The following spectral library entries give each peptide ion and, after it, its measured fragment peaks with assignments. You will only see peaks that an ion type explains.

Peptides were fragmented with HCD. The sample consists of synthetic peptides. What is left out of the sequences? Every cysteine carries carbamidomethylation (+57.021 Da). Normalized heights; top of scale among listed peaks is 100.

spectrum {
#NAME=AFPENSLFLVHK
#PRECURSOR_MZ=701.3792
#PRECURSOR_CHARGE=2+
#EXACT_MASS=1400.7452
 Product m/z    abundance   assignment
======================================
     592.327          100       y10 2+
    1183.647            9          y10
     191.118            8           a2
     583.818            5   y10-NH3 2+
     583.322            5   y10-H2O 2+
     957.552            4           y8
     219.113            4           b2
     227.103            3  internal PE
     284.172            3           y2
     665.861            3       y11 2+
     643.393            2           y5
     120.081            2       imm. F
    1086.594            2           y9
     843.510            2           y7
     496.324            2           y4
     147.113            2           y1
     692.869            1     p-NH3 2+
     341.145            1 internal PEN
     756.477            1           y6
     383.240            1           y3
}
Probability: 99%

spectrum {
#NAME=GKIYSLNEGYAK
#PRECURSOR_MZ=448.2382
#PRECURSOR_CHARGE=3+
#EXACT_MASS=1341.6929
 Product m/z    abundance   assignment
======================================
     681.320          100           y6
     438.234           82           y4
     567.277           62           y5
     664.293           62       y6-NH3
     549.307           56           b5
     531.292           37       b5-H2O
     136.076           32       imm. Y
     147.113           30           y1
     218.150           27           y2
     462.271           25           b4
     129.102           24       y1-H2O
     662.387           24           b6
     186.124           19           b2
     381.213           16           y3
     299.208           12           b3
     281.197           11       b3-H2O
     130.086           11       y1-NH3
     201.123           10       y2-NH3
     244.093           10  internal NE
     434.276           10           a4
     777.370            9       y7-NH3
     341.163            9        y6 2+
     776.431            9           b7
     644.378            7       b6-H2O
     521.311            7           a5
}
Probability: 99%

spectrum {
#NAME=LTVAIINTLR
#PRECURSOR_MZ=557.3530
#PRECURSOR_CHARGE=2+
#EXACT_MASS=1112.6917
 Product m/z    abundance   assignment
======================================
     800.498          100           y7
     616.377           96           y5
     729.461           85           y6
     899.567           80           y8
     296.197           55       b3-H2O
     385.244           46           b4
     215.139           42           b2
     503.294           38           y4
     450.287           32        y8 2+
     187.144           29           a2
     197.128           20       b2-H2O
     498.328           19           b5
     548.349           18     p-H2O 2+
     314.207           14           b3
     480.319           13       b5-H2O
    1000.617           12           y9
     227.175           12  internal II
     357.250           11           a4
     199.180           10 internal II-CO
     272.160            9 internal TVA
     175.118            8           y1
     201.123            7  internal TV
     470.334            7           a5
     171.113            7  internal VA
     284.197            7 internal VAI
     365.235            6        y6 2+
     389.251            6           y3
     367.234            5       b4-H2O
     611.411            4           b6
     173.128            3 internal TV-CO
     593.401            3       b6-H2O
     400.753            3        y7 2+
     599.351            3       y5-NH3
     143.118            3 internal VA-CO
     288.202            3           y2
}
Probability: 99%

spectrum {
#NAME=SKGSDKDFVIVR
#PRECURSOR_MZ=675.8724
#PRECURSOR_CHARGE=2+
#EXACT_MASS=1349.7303
 Product m/z    abundance   assignment
======================================
     568.309          100       y10 2+
    1135.610           64          y10
     666.867           52     p-H2O 2+
     633.408           34           y5
     876.529           29           y7
     216.134           27           b2
     530.766           22   b10-NH3 2+
     175.119           21           y1
     475.215           21           b5
     748.433           19           y6
     632.359           19       y11 2+
     718.339           13           b7
     991.553           12           y8
    1176.628           11          b11
    1078.590           11           y9
     603.309           10           b6
     387.272            9           y3
     559.303            8   y10-H2O 2+
     865.403            6           b8
}
Probability: 99%